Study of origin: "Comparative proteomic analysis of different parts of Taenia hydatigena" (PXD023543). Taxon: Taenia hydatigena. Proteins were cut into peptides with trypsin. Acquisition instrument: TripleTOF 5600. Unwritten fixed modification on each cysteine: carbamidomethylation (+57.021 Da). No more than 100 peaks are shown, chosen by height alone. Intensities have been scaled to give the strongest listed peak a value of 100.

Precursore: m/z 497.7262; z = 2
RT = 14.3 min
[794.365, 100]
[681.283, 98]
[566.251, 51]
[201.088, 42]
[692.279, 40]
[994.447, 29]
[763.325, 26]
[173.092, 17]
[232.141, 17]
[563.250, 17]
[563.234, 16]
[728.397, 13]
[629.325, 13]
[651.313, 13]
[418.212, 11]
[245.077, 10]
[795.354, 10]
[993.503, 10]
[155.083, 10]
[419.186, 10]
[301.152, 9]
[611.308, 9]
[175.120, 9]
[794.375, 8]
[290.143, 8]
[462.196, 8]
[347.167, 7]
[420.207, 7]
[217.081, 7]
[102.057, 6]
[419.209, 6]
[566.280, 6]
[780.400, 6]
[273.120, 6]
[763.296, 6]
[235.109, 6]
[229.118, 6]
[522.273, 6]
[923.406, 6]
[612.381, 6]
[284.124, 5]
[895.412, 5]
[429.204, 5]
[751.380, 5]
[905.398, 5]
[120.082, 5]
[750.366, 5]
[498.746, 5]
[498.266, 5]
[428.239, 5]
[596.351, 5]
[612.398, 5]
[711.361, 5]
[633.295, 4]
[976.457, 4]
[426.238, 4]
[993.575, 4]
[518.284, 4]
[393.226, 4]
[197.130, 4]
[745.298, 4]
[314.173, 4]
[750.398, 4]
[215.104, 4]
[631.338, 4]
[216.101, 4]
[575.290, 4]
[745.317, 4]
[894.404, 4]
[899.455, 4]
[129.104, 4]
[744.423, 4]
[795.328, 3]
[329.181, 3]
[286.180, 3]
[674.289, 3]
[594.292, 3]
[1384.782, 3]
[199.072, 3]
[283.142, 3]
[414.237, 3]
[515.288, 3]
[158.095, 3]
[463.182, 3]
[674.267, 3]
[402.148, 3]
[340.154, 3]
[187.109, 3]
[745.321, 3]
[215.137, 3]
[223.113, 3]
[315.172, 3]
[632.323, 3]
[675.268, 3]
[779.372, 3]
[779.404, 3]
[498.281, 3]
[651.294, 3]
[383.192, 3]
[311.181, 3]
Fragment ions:
y1 +R: 175.12
y2 +D: 290.14
y3 +E: 419.19
y4 +F: 566.25
y5 +D: 681.28
y6 +I: 794.37
y7 +E: 923.41
b2 +AE: 201.09
b3 +I: 314.17
b4 +D: 429.20
y1-NH3: 158.10
y2-NH3: 273.12
y7-H2O: 905.40
a2: 173.09
a3: 286.18
prec: 994.45
int. ED-CO: 217.08
int. ID: 229.12
int. ED: 245.08
immonium F: 120.08
Top hit: AEIDFEDR (almost certain)
Calculated monoisotopic mass: 993.4403 Da | Cleavages seen: 7 of 7 | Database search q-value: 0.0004 | From protein: Filamin-A (TcWFU_001143, A0ABR4QJZ7) | Residues whose order the peaks leave open: none